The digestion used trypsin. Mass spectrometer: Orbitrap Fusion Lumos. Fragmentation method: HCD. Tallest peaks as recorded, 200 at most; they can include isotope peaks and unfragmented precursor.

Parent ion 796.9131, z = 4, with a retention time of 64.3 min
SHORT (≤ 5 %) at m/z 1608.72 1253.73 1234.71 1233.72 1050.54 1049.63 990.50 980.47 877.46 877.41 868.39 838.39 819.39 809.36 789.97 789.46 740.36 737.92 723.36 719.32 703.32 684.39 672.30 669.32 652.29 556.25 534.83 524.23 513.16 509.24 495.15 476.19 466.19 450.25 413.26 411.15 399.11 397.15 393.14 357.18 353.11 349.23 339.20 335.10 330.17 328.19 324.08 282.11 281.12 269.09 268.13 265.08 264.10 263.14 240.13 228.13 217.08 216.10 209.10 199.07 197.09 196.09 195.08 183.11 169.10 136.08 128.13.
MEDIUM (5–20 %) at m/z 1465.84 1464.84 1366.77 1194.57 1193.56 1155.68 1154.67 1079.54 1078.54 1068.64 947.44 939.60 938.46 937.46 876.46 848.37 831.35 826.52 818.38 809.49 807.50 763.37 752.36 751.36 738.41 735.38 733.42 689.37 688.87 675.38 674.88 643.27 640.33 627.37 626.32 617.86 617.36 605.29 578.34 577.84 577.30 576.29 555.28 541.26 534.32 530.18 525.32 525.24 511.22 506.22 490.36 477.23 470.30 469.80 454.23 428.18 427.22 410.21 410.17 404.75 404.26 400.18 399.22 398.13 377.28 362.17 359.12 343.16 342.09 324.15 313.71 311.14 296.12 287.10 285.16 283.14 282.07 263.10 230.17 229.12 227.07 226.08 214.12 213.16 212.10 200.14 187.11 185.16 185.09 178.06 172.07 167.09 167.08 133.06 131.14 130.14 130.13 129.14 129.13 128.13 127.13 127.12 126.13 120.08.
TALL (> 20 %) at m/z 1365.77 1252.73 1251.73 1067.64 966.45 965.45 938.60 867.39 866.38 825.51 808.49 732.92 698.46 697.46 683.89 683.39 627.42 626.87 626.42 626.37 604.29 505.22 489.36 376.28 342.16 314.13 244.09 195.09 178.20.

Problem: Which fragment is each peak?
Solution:
- y1, 376.28
- y2, 489.36
- y3, 626.42
- y3²⁺, 313.71
- y4, 697.46
- y4²⁺, 349.23
- y5, 825.51
- y5²⁺, 413.26
- y6, 938.60
- y6²⁺, 469.80
- y7, 1067.64
- y7²⁺, 534.32
- y8, 1154.67
- y8²⁺, 577.84
- y9, 1251.73
- y9²⁺, 626.37
- y10, 1365.77
- y10²⁺, 683.39
- y11, 1464.84
- y11²⁺, 732.92
- y12²⁺, 789.46
- b2, 195.09
- b3, 342.16
- b4, 505.22
- b5, 604.29
- b6, 751.36
- b7, 866.38
- b8, 965.45
- b9, 1078.54
- b10, 1193.56
- y5-NH3, 808.49
- y5-NH3²⁺, 404.75
- y7-H2O, 1049.63
- y7-H2O²⁺, 525.32
- y9-H2O, 1233.72
- y9-H2O²⁺, 617.36
- y10-NH3²⁺, 674.88
- b3-H2O, 324.15
- b7-H2O, 848.37
- b8-H2O, 947.44
- a2, 167.09
- a4, 477.23
- a5, 576.29
- a6, 723.36
- a7, 838.39
- a8, 937.46
- a9, 1050.54
- internal PS-H2O, 167.08
- internal GN, 172.07
- internal PS, 185.09
- internal VL-CO, 185.16
- internal SE-H2O, 199.07
- internal NI-CO, 200.14
- internal AH, 209.10
- internal NP, 212.10
- internal VL, 213.16
- internal VN, 214.12
- internal DQ-CO, 216.10
- internal SE, 217.08
- internal NI, 228.13
- internal LD, 229.12
- internal DQ, 244.09
- internal FD, 263.10
- internal YV, 263.14
- internal FY-CO, 283.14
- internal GNI, 285.16
- internal DGN, 287.10
- internal PSE-H2O, 296.12
- internal FY, 311.14
- internal PSE, 314.13
- internal DVL, 328.19
- internal SEI, 330.17
- internal LDQ, 357.18
- internal DQD, 359.12
- internal VFD, 362.17
- internal DGNI, 400.18
- internal FYV, 410.21
- internal PSEI, 427.22
- internal NPSE, 428.18
- internal IQAH, 450.25
- internal YVFD, 525.24
- internal PSEIQ, 555.28
- internal PSEIQA, 626.32
- immonium F, 120.08
- immonium Y, 136.08
- cleaved tag, 230.17
- reporter ion, 126.13
- reporter ion, 127.12
- reporter ion, 127.13
- reporter ion, 128.13
- reporter ion, 128.13
- reporter ion, 129.13
- reporter ion, 129.14
- reporter ion, 130.13
- reporter ion, 130.14
- reporter ion, 131.14
- b2+i, 196.09
- b3+i, 343.16
- y1+i, 377.28
- y6²⁺+i, 470.30
- y2+i, 490.36
- b4+i, 506.22
- y7²⁺+i, 534.83
- a5+i, 577.30
- y8²⁺+i, 578.34
- b5+i, 605.29
- y9-H2O²⁺+i, 617.86
- y9²⁺+i, 626.87
- y9²⁺+2i, 627.37
- y3+i, 627.42
- y10-NH3²⁺+i, 675.38
- y10²⁺+i, 683.89
- y10²⁺+2i, 684.39
- y4+i, 698.46
- y11²⁺+i, 733.42
- b6+i, 752.36
- y12²⁺+i, 789.97
- y5-NH3+i, 809.49
- y5+i, 826.52
- b7+i, 867.39
- b7+2i, 868.39
- a8+i, 938.46
- y6+i, 939.60
- b8+i, 966.45
- y7+i, 1068.64
- b9+i, 1079.54
- y8+i, 1155.68
- b10+i, 1194.57
- y9-H2O+i, 1234.71
- y9+i, 1252.73
- y9+2i, 1253.73
- y10+i, 1366.77
- y11+i, 1465.84

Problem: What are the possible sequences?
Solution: GHFYVFDVLDQDGNIVNPSEIQAHLK(+229.16) [99%]